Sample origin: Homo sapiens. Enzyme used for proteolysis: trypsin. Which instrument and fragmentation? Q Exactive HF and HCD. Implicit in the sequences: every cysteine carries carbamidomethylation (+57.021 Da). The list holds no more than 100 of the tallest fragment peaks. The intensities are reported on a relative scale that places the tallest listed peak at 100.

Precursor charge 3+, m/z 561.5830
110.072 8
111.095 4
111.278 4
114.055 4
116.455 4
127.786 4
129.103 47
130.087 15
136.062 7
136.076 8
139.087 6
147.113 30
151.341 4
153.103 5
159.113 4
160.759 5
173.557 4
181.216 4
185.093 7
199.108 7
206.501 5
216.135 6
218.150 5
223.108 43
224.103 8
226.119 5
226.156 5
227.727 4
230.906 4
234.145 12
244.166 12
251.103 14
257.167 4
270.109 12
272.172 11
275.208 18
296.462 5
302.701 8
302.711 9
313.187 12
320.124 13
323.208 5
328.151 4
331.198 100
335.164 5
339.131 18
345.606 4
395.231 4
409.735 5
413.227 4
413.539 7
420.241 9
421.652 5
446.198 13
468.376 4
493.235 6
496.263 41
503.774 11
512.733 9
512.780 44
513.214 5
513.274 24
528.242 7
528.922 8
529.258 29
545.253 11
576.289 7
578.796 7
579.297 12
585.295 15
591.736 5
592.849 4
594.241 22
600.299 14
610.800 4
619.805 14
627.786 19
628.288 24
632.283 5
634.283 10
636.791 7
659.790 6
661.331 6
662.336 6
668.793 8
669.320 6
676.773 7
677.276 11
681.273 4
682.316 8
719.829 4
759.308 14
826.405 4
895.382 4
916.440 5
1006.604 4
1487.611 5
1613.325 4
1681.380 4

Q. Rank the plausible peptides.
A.
#1 AANRT[Phospho]PPKS[Phospho]PGDPSK | firm

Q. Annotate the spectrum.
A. y3 at 331.198; y1-H2O at 129.103; b5-H3PO4 at 496.263; y1 at 147.113; b12-H3PO4^2 M+1 at 628.288; b5 at 594.241; b12-H3PO4^2 at 627.786; y1-NH3 at 130.087; y6 at 600.299; internal-PGD at 270.109; y3-H2O at 313.187; y2 at 234.145; b12^2 M+1 at 677.276; y10^2 at 545.253; p-H3PO4^3 at 528.922; b12^2 at 676.773; b9-H3PO4^2 at 493.235; y7-H3PO4 at 669.320; y2-H2O at 216.135; b8 at 916.440; y7-H3PO4^2 at 335.164; internal-PPK at 323.208; b8-H3PO4^2 at 409.735; b4 at 413.227; b14-H3PO4^2 at 719.829

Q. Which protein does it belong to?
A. Tubulin polymerization-promoting protein (TPPP, O94811), residues 10 to 24.

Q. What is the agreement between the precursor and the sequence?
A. The expected m/z is 561.5815, making the error +2.7 ppm.

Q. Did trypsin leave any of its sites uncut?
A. The sequence shows 2: after R4 and K8.

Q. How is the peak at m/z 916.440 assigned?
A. Peak m/z 916.440 -> b8: the first 8 residues (AANRTPPK), charge 1+.